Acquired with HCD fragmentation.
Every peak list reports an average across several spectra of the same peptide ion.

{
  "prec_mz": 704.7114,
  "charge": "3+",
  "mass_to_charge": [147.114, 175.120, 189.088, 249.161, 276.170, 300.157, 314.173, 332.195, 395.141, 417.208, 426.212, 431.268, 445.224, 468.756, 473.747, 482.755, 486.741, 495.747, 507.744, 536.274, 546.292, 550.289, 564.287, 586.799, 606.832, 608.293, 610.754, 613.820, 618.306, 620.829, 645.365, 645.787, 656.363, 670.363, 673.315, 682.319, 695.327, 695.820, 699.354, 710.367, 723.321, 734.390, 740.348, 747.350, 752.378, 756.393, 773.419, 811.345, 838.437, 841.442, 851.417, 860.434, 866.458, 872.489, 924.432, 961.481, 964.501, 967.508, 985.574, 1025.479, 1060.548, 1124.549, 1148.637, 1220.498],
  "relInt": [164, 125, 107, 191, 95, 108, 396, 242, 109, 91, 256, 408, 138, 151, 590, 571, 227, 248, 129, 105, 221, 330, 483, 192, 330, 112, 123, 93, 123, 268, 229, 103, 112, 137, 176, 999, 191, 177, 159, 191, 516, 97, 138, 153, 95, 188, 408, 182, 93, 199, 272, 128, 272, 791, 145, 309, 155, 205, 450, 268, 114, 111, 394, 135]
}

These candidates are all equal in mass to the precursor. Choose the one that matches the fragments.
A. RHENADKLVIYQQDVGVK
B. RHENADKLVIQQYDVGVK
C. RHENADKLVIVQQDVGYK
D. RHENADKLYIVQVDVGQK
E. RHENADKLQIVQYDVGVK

D, that is, RHENADKLYIVQVDVGQK. b and y ions that find a matching peak: 13 for A, 9 for B, 9 for C, 20 for D and 8 for E.

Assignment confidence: 99%
Peak annotations: 147.11 y1, 314.17 int VDV, 332.20 y3, 417.21 b7-H2O++, 426.21 b7++, 431.27 y4, 473.75 b8-H2O++, 482.76 b8++, 546.29 y5, 564.29 b9++, 608.29 b5, 620.83 b10++, 645.37 y6, 670.36 b11++, 695.33 a6, 723.32 b6, 734.39 b12++, 756.39 y7-NH3, 773.42 y7, 841.44 b14++, 851.42 b7, 872.49 y8, 964.50 b8, 985.57 y9, 1148.64 y10